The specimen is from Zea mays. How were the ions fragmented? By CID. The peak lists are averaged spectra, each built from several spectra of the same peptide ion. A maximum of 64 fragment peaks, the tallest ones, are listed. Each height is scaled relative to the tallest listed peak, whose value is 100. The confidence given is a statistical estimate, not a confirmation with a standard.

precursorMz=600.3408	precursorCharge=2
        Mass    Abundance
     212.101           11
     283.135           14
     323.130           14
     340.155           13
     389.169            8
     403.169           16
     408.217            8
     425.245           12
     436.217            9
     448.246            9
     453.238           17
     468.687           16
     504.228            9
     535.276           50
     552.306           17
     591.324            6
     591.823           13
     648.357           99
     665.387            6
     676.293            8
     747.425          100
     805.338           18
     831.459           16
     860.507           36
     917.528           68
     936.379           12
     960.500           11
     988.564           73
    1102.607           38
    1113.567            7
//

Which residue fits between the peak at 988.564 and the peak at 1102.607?
gap=114.043; residue=asparagine (N); residue mass=114.043

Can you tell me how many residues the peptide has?
Number of residues: 12.

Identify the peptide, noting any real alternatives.
PNAGLVLSTTAR (confidence 0.99)

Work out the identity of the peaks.
b2 = 212.101, b3 = 283.135, b4-NH3 = 323.130, b4 = 340.155, a5 = 425.245, b5-NH3 = 436.217, y4 = 448.246, b5 = 453.238, y5 = 535.276, b6 = 552.306, precursor-H2O^2 = 591.324, precursor-NH3^2 = 591.823, y6 = 648.357, b7 = 665.387, y7 = 747.425, y8 = 860.507, y9 = 917.528, y10 = 988.564, y11 = 1102.607